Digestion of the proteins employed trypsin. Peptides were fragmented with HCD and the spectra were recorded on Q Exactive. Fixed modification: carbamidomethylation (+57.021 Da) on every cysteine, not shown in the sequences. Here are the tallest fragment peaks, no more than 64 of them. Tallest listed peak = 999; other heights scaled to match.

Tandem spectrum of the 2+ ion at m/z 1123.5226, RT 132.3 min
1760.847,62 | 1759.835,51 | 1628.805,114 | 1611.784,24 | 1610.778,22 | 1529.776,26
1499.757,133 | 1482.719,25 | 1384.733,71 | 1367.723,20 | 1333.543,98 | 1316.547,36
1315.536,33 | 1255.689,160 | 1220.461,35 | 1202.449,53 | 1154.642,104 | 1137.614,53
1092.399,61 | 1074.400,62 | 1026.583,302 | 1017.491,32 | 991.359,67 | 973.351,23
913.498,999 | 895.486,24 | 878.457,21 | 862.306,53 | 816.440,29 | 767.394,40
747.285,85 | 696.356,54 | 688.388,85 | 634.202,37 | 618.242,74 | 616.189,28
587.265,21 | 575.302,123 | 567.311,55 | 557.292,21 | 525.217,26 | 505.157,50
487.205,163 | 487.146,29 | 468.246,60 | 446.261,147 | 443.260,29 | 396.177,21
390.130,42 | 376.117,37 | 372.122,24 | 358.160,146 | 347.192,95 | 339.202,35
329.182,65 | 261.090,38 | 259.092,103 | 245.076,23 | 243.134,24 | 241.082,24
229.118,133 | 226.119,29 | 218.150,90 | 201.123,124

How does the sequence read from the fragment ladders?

The precursor sits at m/z 1123.5226 with charge 2+, so the neutral mass is 2245.031 Da.

y series, read from the C-terminus, starting from water plus a proton (19.018):
y2 218.150: +199.132 = a gap, perhaps A + K
y3 347.192: +129.042 = E
y4 446.261: +99.069 = V
y5 575.302: +129.041 = E
y6 688.388: +113.086 = L/I
y7 816.440: +128.052 = Q
y8 913.498: +97.058 = P
y9 1026.583: +113.085 = L/I
y10 1154.642: +128.059 = Q
y11 1255.689: +101.047 = T
y12 1384.733: +129.044 = E
y13 1499.757: +115.024 = D
y14 1628.805: +129.048 = E
y15 1759.835: +131.030 = M
Going from the last y ion to the whole peptide (MH+): 486.20 = a gap (residues unknown)

b-ion series, N-terminus onward, starting at 1.007 (a proton):
b2 229.118: +228.111 = a gap, perhaps D + L/I, or E + V, or M + P
b3 358.160: +129.042 = E
b4 487.205: +129.045 = E
b5 618.242: +131.037 = M
b6 747.285: +129.043 = E
b7 862.306: +115.021 = D
b8 991.359: +129.053 = E
b9 1092.399: +101.040 = T
b10 1220.461: +128.062 = Q
b11 1333.543: +113.082 = L/I

Putting the steps together: <gap 228.111>EEMEDETQLPQLEVE<gap 199.132>. This is not a full sequence. I and L are not distinguished.

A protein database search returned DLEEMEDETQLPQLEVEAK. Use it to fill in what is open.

DL accounts for the 228.111 gap (calc. 228.111).
AK accounts for the 199.132 gap (calc. 199.132).
Calculated mass 2245.031 Da; observed 2245.031 Da.

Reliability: 99%
Assigned peaks: 201.123 -> a(2); 218.150 -> y(2); 226.119 -> internal PQ; 229.118 -> b(2); 241.082 -> internal EE-H2O; 243.134 -> internal LE; 245.076 -> internal ED; 259.092 -> internal EE; 261.090 -> internal EM; 329.182 -> y(3)-H2O; 339.202 -> internal QLP; 347.192 -> y(3); 358.160 -> b(3); 372.122 -> internal EEM-H2O; 376.117 -> internal MED; 390.130 -> internal EEM; 446.261 -> y(4); 468.246 -> internal PQLE; 487.205 -> b(4); 505.157 -> internal EMED; 557.292 -> y(5)-H2O; 567.311 -> internal PQLEV; 575.302 -> y(5); 618.242 -> b(5); 688.388 -> y(6); 696.356 -> internal PQLEVE; 747.285 -> b(6); 816.440 -> y(7); 862.306 -> b(7); 895.486 -> y(8)-H2O; 913.498 -> y(8); 973.351 -> b(8)-H2O; 991.359 -> b(8); 1026.583 -> y(9); 1074.400 -> b(9)-H2O; 1092.399 -> b(9); 1137.614 -> y(10)-NH3; 1154.642 -> y(10); 1202.449 -> b(10)-H2O; 1220.461 -> b(10); 1255.689 -> y(11); 1315.536 -> b(11)-H2O; 1316.547 -> b(11)-H2O isotope; 1333.543 -> b(11); 1384.733 -> y(12); 1482.719 -> y(13)-NH3; 1499.757 -> y(13); 1610.778 -> y(14)-H2O; 1611.784 -> y(14)-NH3; 1628.805 -> y(14); 1759.835 -> y(15); 1760.847 -> y(15) isotope